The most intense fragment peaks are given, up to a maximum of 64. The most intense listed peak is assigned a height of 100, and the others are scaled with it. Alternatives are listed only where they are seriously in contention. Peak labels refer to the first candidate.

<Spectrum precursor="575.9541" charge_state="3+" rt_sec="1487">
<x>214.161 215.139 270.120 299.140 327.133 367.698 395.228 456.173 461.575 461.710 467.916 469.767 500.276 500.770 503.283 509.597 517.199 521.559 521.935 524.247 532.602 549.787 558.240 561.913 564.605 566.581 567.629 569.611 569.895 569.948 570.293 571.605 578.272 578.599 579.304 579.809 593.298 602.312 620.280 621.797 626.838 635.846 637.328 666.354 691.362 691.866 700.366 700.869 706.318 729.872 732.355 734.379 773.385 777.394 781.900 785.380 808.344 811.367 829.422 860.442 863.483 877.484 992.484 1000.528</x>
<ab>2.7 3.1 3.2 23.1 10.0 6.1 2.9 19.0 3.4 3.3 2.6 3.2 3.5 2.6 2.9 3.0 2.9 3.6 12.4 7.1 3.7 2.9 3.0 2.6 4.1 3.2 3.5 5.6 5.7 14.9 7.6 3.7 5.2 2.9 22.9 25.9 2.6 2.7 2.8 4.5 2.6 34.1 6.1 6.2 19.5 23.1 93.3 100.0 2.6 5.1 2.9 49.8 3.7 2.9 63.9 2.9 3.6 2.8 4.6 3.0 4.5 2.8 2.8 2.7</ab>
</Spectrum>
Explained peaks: 700.869 y12(2+) 13C, 700.366 y12(2+), 781.900 y13(2+), 734.379 y6, 635.846 y11(2+), 579.809 y10(2+) 13C, 299.140 a2, 691.866 y12-NH3(2+), 579.304 y10(2+), 691.362 y12-H2O(2+), 456.173 b3, 569.948 p-H2O(3+), 327.133 b2, 524.247 y4, 367.698 y6(2+), 637.328 y5, 773.385 y13-NH3(2+), 500.276 y8(2+), 992.484 b8, 593.298 b10-NH3(2+), 626.838 y11-H2O(2+)
Peptide call: YYELGTHKPLFSDR, probability 99%
PTMs: none
Molecular formula: C80H116N20O23
Error: -6.8 ppm
Explained intensity: 77%
Cleavages seen: 8 of 13
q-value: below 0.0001
Measured neutral mass: 1724.840 Da
Order not fixed by the main ion series: G5-T6, H7-K8, F11-R14

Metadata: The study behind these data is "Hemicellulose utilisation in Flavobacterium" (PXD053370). Source organism: Flavobacterium sp. F52. Experimental condition: strain: DSM2064 (UW101); material: whole cells; medium: minimal A medium with xyloglucan. For digestion, trypsin was used. Tandem mass spectra were obtained on Orbitrap Fusion.